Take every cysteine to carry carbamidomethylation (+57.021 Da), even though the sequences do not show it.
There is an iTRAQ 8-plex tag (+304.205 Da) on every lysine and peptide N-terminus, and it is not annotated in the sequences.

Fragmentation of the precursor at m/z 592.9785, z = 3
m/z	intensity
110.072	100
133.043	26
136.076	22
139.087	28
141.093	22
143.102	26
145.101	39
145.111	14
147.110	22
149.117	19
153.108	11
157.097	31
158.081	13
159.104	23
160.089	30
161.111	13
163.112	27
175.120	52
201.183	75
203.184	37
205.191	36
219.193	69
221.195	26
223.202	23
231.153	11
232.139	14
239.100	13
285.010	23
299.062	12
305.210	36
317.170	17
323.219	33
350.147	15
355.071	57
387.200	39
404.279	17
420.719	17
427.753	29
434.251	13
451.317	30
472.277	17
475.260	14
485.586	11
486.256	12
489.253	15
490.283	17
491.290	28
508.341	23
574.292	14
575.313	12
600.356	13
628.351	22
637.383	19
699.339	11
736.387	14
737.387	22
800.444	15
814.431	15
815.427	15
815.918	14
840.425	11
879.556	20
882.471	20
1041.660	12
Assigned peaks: 451.317 y1 +K; 508.341 y2 +G; 637.383 y3 +E; 800.444 y4 +Y; 491.290 b1 +W; 628.351 b2 +H; 840.425 b4 +PD; 420.719 b4++; 489.253 b5++ +H; 600.356 a2; 350.147 internal HPD; 110.072 immonium H; 136.076 immonium Y
Proposed sequence: WHPDHYEGK (confident)
Intensity explained: 21% | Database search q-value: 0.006 | Protein's organism: Penaeus vannamei | Neutral mass: 1775.914 Da | Residues whose order the peaks leave open: P3-D4

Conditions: Sample origin: Penaeus vannamei. Sample conditions: material: hepatopancreas; treatment: white spot syndrome virus infection; time: 12 h post infection. The proteins underwent trypsin digestion. Note that the instrument was Q Exactive HF.